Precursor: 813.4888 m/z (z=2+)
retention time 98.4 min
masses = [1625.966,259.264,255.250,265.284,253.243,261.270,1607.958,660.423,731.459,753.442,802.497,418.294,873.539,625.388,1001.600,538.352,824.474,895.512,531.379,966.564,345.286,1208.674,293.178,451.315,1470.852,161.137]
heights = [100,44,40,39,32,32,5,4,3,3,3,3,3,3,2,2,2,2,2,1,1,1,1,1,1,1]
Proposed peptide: (+304.21)-LLEAAAQSSK(+304.21) 0.90
Elemental formula: C59[13C]14H126N14[15N]4O22
Intensity explained: 41%
Backbone bonds with an ion: 9 of 9
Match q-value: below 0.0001
Neutral mass: 1624.963 Da
Labelled peaks: 1625.966 precursor | 660.423 b3 | 731.459 b4 | 753.442 y4 | 802.497 b5 | 418.294 b1 | 873.539 b6 | 625.388 y3 | 1001.600 b7 | 538.352 y2 | 824.474 y5 | 895.512 y6 | 531.379 b2 | 966.564 y7 | 1208.674 y9 | 451.315 y1

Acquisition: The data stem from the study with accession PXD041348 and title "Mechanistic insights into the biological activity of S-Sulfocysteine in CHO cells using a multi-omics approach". Sample organism: Cricetulus griseus. Conditions of this sample: run type: fraction series; strain: CHO-K1 GS; material: cells; extract: tryptic peptides, high pH reversed-phase fraction; fraction: fraction 3. Digestion of the proteins employed trypsin. Recorded on timsTOF Pro.